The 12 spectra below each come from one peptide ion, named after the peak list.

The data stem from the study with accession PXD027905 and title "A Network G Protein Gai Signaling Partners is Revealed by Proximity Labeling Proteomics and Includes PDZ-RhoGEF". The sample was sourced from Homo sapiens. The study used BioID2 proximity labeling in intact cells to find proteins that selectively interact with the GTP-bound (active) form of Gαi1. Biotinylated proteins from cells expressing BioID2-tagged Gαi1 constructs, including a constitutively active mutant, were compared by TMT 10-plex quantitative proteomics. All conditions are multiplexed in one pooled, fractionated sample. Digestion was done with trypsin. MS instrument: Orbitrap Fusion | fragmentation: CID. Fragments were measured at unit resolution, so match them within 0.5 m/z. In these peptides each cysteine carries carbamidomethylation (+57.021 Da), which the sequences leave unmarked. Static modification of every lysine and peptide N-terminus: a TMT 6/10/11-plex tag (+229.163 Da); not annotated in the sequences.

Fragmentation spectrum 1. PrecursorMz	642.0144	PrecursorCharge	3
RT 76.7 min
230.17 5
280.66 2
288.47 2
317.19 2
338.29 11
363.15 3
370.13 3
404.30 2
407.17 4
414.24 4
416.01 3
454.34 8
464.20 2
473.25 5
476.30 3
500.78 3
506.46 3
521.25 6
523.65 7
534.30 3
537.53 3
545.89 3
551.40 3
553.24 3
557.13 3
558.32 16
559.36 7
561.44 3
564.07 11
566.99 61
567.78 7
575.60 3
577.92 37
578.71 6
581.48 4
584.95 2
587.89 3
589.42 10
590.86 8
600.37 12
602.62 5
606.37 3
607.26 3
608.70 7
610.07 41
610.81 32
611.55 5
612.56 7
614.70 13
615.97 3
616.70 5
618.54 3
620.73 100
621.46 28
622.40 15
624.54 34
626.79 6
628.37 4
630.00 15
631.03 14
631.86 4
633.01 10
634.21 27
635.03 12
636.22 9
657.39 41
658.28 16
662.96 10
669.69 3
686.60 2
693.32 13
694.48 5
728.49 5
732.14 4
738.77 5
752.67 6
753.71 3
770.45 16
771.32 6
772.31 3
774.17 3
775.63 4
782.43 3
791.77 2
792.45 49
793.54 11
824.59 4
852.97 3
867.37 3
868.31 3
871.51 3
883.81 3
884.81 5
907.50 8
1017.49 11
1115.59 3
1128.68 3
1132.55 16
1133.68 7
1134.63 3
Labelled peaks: 600.37 y5 | 657.39 y6 +G | 770.45 y7 +L | 907.50 y8 +H | 454.34 y8²⁺ | 1132.55 y10 +PQ | 566.99 y10²⁺ | 317.19 b1 +S | 521.25 b3 +GM(ox) | 693.32 b5 +TA | 792.45 b6 +V | 1017.49 b8 +PQ | 577.92 b9²⁺ +H | 634.21 b10²⁺ +L | 662.96 b11²⁺ +G | 871.51 b7-H2O | 658.28 y6 M+1 | 694.48 b5 M+1 | 771.32 y7 M+1 | 793.54 b6 M+1 | 1133.68 y10 M+1
Peptide: SGM(ox)TAVPQHLGPSLQR (confidence 99%)

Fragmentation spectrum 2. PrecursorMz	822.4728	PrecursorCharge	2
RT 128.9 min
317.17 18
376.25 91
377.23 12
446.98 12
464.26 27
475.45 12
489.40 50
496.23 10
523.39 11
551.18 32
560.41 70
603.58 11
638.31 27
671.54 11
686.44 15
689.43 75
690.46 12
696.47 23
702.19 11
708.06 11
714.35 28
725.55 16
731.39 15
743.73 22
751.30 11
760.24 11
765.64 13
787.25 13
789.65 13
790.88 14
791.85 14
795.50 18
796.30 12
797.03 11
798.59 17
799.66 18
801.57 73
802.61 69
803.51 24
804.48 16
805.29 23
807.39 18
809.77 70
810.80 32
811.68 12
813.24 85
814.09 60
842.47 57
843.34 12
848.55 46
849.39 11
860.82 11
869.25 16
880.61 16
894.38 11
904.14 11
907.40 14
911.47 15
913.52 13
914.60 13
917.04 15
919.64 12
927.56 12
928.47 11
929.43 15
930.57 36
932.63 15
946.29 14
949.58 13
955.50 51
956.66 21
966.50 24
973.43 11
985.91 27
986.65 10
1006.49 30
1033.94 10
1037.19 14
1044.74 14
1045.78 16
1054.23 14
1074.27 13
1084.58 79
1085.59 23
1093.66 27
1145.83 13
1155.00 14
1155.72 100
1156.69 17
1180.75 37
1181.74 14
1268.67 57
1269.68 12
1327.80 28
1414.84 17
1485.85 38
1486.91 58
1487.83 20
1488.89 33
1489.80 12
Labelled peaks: 376.25 y1 +K | 489.40 y2 +L | 560.41 y3 +A | 689.43 y4 +E | 930.57 y6 +QL | 1093.66 y7 +Y | 1180.75 y8 +S | 1327.80 y9 +F | 317.17 b1 +S | 464.26 b2 +F | 551.18 b3 +S | 714.35 b4 +Y | 842.47 b5 +Q | 955.50 b6 +L | 1084.58 b7 +E | 1155.72 b8 +A | 1268.67 b9 +L | 913.52 y6-NH3 | 523.39 a3 | 686.44 a4 | 927.56 a6 | 813.24 parent-H2O²⁺ | 377.23 y1 M+1 | 690.46 y4 M+1 | 843.34 b5 M+1 | 956.66 b6 M+1 | 1085.59 b7 M+1 | 1156.69 b8 M+1 | 1181.74 y8 M+1 | 1269.68 b9 M+1
Peptide: SFSYQLEALK (confidence 99%)

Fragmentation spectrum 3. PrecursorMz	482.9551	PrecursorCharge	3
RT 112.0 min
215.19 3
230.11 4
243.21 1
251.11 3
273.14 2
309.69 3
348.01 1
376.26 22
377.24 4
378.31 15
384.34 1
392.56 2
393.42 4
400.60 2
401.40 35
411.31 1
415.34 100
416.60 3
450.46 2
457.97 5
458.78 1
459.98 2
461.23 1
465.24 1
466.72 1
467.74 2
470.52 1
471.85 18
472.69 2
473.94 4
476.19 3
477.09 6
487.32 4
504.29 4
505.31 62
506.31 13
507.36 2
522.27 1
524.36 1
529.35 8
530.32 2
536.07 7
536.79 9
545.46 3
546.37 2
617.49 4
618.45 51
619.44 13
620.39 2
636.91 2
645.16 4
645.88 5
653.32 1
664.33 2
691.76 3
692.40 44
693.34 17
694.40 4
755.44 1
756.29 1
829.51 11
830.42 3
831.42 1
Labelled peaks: 376.26 y1 +K | 505.31 y2 +E | 618.45 y3 +L | 309.69 y3²⁺ | 378.31 y4²⁺ +H | 459.98 y5²⁺ +Y | 529.35 b2 +WL | 692.40 b3 +Y | 829.51 b4 +H | 415.34 b4²⁺ | 471.85 b5²⁺ +L | 536.79 b6²⁺ +E | 487.32 y2-H2O | 377.24 y1 M+1 | 506.31 y2 M+1 | 530.32 b2 M+1 | 619.44 y3 M+1 | 693.34 b3 M+1 | 830.42 b4 M+1
Peptide: WLYHLEK (confidence 99%)

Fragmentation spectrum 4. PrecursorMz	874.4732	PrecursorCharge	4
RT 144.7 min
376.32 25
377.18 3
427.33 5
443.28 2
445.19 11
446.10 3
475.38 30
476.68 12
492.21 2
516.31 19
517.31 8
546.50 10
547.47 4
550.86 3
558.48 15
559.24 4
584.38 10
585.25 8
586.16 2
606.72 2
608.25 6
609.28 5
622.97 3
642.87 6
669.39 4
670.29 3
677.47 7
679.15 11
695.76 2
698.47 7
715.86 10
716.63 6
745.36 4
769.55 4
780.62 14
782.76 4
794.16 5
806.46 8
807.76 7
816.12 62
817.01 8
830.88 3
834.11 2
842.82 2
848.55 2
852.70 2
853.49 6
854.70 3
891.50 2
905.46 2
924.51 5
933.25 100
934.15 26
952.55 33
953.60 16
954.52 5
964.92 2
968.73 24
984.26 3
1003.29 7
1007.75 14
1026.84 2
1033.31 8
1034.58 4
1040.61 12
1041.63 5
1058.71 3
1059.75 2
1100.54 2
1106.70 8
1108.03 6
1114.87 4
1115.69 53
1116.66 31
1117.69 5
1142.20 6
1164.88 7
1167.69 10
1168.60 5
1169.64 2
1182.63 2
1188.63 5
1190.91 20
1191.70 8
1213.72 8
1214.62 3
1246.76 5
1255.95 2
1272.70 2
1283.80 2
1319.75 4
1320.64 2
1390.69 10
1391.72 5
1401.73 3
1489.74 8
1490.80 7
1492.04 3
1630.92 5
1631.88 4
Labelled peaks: 376.32 y1 +K | 475.38 y2 +V | 546.50 y3 +A | 677.47 y4 +M | 806.46 y5 +E | 1167.69 y8 +PTY | 584.38 y8²⁺ | 933.25 y14²⁺ | 968.73 y15²⁺ +A | 1033.31 y16²⁺ +E | 1106.70 y17²⁺ +F | 1142.20 y18²⁺ +A | 1190.91 y19²⁺ +P | 443.28 b2 +NV | 669.39 b4 +PE | 853.49 b6 +IA | 952.55 b7 +V | 1115.69 b8 +Y | 558.48 b8²⁺ | 1283.80 b10 +PA | 715.86 b11²⁺ +F | 780.62 b12²⁺ +E | 1630.92 b13 +A | 816.12 b13²⁺ | 1058.71 b17²⁺ | 377.18 y1 M+1 | 547.47 y3 M+1 | 953.60 b7 M+1 | 1116.66 b8 M+1 | 1168.60 y8 M+1 | 1631.88 b13 M+1
Peptide: NVPEIAVYPAFEAPPQYVLPTYEMAVK (confidence 99%)

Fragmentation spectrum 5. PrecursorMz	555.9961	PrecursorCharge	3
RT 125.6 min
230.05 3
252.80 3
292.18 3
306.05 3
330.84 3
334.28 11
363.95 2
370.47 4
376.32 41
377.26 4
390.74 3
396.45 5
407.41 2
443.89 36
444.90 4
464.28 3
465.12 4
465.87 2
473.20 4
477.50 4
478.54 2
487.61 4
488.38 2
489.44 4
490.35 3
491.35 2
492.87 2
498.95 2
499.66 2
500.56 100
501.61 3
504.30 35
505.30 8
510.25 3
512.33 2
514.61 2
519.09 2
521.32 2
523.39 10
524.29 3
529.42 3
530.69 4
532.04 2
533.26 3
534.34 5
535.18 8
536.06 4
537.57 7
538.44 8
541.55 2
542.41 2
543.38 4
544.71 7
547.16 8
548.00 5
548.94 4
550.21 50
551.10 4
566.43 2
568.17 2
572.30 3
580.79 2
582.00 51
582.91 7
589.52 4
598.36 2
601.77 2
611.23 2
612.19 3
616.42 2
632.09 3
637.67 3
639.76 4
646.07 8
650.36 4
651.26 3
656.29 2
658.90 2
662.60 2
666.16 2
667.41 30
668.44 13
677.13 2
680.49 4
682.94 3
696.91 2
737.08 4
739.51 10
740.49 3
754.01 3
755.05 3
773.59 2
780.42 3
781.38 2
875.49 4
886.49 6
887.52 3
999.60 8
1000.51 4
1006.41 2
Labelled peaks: 376.32 y1 +K | 504.30 y2 +Q | 667.41 y3 +Y | 334.28 y3²⁺ | 780.42 y4 +L | 512.33 b3 +NPA | 739.51 b5 +VQ | 886.49 b6 +F | 443.89 b6²⁺ | 999.60 b7 +L | 500.56 b7²⁺ | 582.00 b8²⁺ +Y | 550.21 parent-H2O³⁺ | 377.26 y1 M+1 | 505.30 y2 M+1 | 668.44 y3 M+1 | 740.49 b5 M+1 | 887.52 b6 M+1 | 1000.51 b7 M+1
Peptide: NPAVQFLYQK (confidence 99%)

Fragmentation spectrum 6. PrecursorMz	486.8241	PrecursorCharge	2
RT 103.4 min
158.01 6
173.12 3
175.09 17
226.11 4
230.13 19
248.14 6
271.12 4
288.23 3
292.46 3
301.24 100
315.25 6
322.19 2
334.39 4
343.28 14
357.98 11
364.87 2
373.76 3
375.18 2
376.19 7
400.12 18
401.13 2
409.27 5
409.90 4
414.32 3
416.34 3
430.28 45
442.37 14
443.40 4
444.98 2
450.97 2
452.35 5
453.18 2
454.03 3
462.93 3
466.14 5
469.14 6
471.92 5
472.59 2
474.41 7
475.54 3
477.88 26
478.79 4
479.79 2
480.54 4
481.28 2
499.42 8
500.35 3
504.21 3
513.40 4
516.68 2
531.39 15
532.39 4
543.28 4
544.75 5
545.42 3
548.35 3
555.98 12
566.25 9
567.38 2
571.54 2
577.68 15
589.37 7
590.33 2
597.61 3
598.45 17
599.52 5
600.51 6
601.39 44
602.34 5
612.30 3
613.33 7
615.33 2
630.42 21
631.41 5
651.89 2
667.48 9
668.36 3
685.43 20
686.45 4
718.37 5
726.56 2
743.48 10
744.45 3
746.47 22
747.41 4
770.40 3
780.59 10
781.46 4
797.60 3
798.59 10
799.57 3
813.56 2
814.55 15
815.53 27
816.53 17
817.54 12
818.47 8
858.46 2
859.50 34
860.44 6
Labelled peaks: 175.09 y1 +R | 288.23 y2 +L | 375.18 y3 +S | 474.41 y4 +V | 531.39 y5 +G | 630.42 y6 +V | 343.28 b1 +L | 442.37 b2 +V | 499.42 b3 +G | 598.45 b4 +V | 685.43 b5 +S | 798.59 b6 +L | 481.28 b3-H2O | 667.48 b5-H2O | 780.59 b6-H2O | 315.25 a1 | 414.32 a2 | 477.88 parent-H2O²⁺ | 443.40 b2 M+1 | 500.35 b3 M+1 | 532.39 y5 M+1 | 599.52 b4 M+1 | 631.41 y6 M+1 | 668.36 b5-H2O M+1 | 686.45 b5 M+1 | 781.46 b6-H2O M+1 | 799.57 b6 M+1
Peptide: LVGVSLR (confidence 99%)

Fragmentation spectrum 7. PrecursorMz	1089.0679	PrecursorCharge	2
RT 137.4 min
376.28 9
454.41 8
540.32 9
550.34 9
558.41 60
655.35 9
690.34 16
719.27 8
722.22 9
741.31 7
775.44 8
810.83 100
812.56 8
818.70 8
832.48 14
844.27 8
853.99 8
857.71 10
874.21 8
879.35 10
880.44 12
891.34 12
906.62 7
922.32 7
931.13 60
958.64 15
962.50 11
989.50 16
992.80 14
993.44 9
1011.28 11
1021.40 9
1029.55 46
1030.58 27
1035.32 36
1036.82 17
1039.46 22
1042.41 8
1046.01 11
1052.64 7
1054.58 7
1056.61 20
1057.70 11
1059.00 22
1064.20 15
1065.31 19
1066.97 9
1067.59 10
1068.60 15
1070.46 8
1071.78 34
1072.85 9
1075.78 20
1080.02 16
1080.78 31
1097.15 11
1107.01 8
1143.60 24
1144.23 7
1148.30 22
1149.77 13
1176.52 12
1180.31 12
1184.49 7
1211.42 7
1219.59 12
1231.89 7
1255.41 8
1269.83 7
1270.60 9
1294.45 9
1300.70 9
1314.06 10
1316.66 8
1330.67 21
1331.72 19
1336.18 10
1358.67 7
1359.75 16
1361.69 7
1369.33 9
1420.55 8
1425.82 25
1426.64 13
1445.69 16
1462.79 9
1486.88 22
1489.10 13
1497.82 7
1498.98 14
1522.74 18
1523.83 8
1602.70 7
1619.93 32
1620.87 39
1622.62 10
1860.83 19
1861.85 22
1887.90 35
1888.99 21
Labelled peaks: 690.34 y6 | 1029.55 y9 +PIE | 1425.82 y13 | 1522.74 y14 +P | 1619.93 y15 +P | 810.83 y15²⁺ | 853.99 y16²⁺ +S | 1860.83 y18 +PG | 931.13 y18²⁺ | 558.41 b4 | 655.35 b5 +P | 906.62 b8 +PGP | 1035.32 b9 +E | 1358.67 b12 +LPI | 1887.90 b17 | 1602.70 y15-NH3 | 540.32 b4-H2O | 1080.02 parent-H2O²⁺ | 1030.58 y9 M+1 | 1426.64 y13 M+1 | 1523.83 y14 M+1 | 1620.87 y15 M+1 | 1861.85 y18 M+1 | 1888.99 b17 M+1
Peptide: SPGSPPGPELPIETALDDR (confidence 99%)

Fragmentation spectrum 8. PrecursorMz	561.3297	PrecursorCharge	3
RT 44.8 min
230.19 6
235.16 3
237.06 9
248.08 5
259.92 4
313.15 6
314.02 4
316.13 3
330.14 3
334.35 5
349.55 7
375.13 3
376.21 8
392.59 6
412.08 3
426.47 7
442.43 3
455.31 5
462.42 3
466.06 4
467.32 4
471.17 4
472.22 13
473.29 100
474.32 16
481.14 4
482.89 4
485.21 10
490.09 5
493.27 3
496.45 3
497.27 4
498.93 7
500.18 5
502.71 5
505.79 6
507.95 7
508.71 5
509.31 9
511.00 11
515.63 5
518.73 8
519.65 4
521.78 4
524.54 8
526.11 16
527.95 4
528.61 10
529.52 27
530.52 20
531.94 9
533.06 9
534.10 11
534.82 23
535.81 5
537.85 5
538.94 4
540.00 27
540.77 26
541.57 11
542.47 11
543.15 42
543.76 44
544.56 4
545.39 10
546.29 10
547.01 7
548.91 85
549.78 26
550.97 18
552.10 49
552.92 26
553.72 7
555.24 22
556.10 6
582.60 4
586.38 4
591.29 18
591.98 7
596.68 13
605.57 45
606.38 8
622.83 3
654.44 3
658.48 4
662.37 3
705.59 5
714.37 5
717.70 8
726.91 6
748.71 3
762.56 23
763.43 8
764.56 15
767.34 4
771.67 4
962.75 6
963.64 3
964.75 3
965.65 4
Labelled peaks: 376.21 y1 +K | 586.38 y3 +IP | 714.37 y4 +Q | 548.91 b8²⁺ | 540.00 b8-H2O²⁺ | 237.06 b2²⁺ or y2²⁺ | 473.29 y2 or b2 | 605.57 y9²⁺ or b9²⁺
Peptide: RSHSSPSQIPK (confidence 99%)

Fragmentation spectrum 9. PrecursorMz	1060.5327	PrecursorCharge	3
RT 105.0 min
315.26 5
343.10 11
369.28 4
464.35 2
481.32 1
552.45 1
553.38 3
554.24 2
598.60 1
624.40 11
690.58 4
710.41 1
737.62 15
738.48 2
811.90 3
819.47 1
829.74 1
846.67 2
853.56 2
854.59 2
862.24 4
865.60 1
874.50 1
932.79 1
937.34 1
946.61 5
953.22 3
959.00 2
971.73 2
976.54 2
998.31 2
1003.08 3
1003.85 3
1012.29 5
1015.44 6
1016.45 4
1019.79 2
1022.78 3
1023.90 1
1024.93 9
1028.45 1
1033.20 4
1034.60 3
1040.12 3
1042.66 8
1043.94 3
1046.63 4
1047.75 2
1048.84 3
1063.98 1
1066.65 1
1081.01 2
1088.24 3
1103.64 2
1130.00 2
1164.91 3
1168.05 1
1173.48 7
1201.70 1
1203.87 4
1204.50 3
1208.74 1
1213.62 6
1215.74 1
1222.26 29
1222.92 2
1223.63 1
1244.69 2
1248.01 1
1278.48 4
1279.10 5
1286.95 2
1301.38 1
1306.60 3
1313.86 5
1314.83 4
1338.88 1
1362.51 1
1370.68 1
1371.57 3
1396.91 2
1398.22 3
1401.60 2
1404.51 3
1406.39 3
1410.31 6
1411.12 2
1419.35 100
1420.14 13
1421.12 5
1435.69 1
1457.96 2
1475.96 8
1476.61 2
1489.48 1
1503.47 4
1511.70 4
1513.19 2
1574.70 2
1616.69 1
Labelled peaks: 369.28 y3 +PPR | 464.35 y9²⁺ | 1173.48 y27²⁺ | 1222.26 y28²⁺ +P | 1419.35 y32²⁺ | 343.10 b1 +L | 553.38 b3 +PL | 624.40 b4 +A | 737.62 b5 +L | 1406.39 b30²⁺ | 1503.47 b32²⁺ +PP | 315.26 a1 | 738.48 b5 M+1
Peptide: LPLALPPASQGCSSGGGGGGSSAGGSGNSRPPR (confidence 90%)

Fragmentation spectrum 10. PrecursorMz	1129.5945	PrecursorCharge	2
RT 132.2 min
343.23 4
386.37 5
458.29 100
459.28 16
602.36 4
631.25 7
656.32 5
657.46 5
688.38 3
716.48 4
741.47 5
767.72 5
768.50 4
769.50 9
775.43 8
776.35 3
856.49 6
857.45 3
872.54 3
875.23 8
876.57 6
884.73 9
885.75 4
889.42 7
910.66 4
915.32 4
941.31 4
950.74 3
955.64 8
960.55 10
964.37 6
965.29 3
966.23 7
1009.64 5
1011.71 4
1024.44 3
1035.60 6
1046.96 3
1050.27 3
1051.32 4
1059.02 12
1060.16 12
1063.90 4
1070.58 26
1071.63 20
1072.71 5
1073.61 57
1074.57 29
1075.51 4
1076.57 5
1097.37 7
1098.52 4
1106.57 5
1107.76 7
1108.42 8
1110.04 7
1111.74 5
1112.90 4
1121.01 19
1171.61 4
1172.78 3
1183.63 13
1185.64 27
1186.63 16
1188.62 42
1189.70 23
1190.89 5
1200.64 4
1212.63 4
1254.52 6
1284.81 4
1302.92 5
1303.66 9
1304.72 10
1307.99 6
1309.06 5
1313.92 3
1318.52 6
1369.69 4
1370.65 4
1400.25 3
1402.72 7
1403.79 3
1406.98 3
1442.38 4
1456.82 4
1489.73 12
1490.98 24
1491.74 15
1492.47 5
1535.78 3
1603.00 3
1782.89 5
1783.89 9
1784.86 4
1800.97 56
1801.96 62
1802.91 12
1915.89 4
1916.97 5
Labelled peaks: 631.25 y6 | 688.38 y7 +G | 775.43 y8 +S | 889.42 y9 +N | 960.55 y10 +A | 1073.61 y11 +L | 1188.62 y12 +D | 1303.66 y13 +D | 1402.72 y14 +V | 1489.73 y15 +S | 1800.97 y18 +PTL | 1915.89 y19 +D | 343.23 b1 +L | 458.29 b2 +D | 656.32 b4 +PT | 769.50 b5 +L | 856.49 b6 +S | 955.64 b7 +V | 1070.58 b8 +D | 1185.64 b9 +D | 1369.69 b11 +LA | 872.54 y9-NH3 | 1171.61 y12-NH3 | 1782.89 y18-H2O | 1783.89 y18-NH3 | 741.47 a5 | 459.28 b2 M+1 | 776.35 y8 M+1 | 857.45 b6 M+1 | 1071.63 b8 M+1 | 1074.57 y11 M+1 | 1172.78 y12-NH3 M+1 | 1186.63 b9 M+1 | 1189.70 y12 M+1 | 1403.79 y14 M+1 | 1784.86 y18-NH3 M+1 | 1801.96 y18 M+1 | 1916.97 y19 M+1
Peptide: LDPTLSVDDLANSGQVGTAR (confidence 99%)

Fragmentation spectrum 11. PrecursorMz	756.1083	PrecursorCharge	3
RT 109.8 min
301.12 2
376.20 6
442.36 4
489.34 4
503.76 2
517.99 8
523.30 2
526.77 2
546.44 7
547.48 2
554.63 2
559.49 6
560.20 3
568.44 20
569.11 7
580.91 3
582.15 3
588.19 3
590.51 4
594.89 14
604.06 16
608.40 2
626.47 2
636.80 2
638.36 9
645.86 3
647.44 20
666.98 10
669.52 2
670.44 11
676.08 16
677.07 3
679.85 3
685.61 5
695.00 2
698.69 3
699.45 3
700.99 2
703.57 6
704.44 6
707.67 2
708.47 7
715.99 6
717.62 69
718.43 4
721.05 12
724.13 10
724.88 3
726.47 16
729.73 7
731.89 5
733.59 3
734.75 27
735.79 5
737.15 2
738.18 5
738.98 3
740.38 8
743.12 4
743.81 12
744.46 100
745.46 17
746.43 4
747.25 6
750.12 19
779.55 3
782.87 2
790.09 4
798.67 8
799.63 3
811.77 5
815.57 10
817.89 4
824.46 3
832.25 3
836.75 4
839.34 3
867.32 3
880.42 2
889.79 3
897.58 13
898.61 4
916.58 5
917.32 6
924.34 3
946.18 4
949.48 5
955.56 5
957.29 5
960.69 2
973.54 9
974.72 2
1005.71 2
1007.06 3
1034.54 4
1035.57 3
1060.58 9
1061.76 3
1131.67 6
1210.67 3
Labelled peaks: 376.20 y1 +K | 489.34 y2 +L | 590.51 y3 +T | 647.44 y4 +G | 744.46 y5 +P | 815.57 y6 +A | 916.58 y7 +T | 973.54 y8 +G | 1060.58 y9 +S | 1131.67 y10 +A | 734.75 y13²⁺ +VHT | 442.36 b2 +LV | 670.44 b4 +LD | 897.58 b6 +QV | 1034.54 b7 +H | 517.99 b7²⁺ | 568.44 b8²⁺ +T | 604.06 b9²⁺ +A | 676.08 b11²⁺ +SG | 955.56 y8-H2O | 594.89 b9-H2O²⁺ | 638.36 b10-H2O²⁺ | 666.98 b11-H2O²⁺ | 717.62 b12-H2O²⁺ | 726.47 b12²⁺ or y5-H2O | 750.12 parent-H2O³⁺ | 745.46 y5 M+1 | 974.72 y8 M+1 | 1035.57 b7 M+1 | 1061.76 y9 M+1
Peptide: LVLDQVHTASGTAPGTLK (confidence 99%)

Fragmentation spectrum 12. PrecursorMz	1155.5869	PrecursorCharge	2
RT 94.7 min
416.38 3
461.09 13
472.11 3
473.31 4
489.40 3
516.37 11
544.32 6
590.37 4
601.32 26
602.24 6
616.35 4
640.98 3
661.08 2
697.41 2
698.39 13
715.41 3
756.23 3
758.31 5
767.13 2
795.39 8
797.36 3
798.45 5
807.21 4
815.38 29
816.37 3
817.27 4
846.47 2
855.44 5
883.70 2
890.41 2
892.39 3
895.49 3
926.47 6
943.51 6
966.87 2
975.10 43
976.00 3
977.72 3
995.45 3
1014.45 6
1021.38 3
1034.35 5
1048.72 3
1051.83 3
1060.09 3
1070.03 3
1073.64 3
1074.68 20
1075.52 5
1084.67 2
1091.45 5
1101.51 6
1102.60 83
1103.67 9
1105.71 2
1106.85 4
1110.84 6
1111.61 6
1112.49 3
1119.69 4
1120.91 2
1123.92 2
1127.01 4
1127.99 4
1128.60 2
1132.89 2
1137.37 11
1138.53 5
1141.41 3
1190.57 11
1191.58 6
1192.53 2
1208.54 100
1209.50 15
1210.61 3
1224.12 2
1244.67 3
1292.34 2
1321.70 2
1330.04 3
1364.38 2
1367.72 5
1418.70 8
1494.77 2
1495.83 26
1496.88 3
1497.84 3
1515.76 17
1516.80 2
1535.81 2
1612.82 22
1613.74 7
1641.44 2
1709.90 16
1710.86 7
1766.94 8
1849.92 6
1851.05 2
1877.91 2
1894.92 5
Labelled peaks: 461.09 y5 | 590.37 y6 +E | 815.38 y9 +PGA | 943.51 y10 +Q | 1014.45 y11 +A | 1111.61 y12 +P | 1208.54 y13 +P | 1321.70 y14 +L | 1418.70 y15 +P | 1515.76 y16 +P | 1612.82 y17 +P | 1709.90 y18 +P | 855.44 y18²⁺ | 1766.94 y19 +G | 1894.92 y21 +GA | 416.38 b2 +GE | 473.31 b3 +G | 544.32 b4 +A | 601.32 b5 +G | 698.39 b6 +P | 795.39 b7 +P | 892.39 b8 +P | 1102.60 b10 +PL | 1367.72 b13 +PPA | 1495.83 b14 +Q | 1849.92 b18 | 797.36 y9-H2O | 926.47 y10-NH3 | 1190.57 y13-H2O | 1497.84 y16-H2O | 1877.91 y21-NH3 | 1084.67 b10-H2O | 516.37 a4 | 1074.68 a10 | 602.24 b5 M+1 | 816.37 y9 M+1 | 1103.67 b10 M+1 | 1112.49 y12 M+1 | 1209.50 y13 M+1 | 1496.88 b14 M+1 | 1516.80 y16 M+1 | 1613.74 y17 M+1 | 1710.86 y18 M+1 | 1851.05 b18 M+1
Peptide: GEGAGPPPPLPPAQPGAEGGGDR (confidence 99%)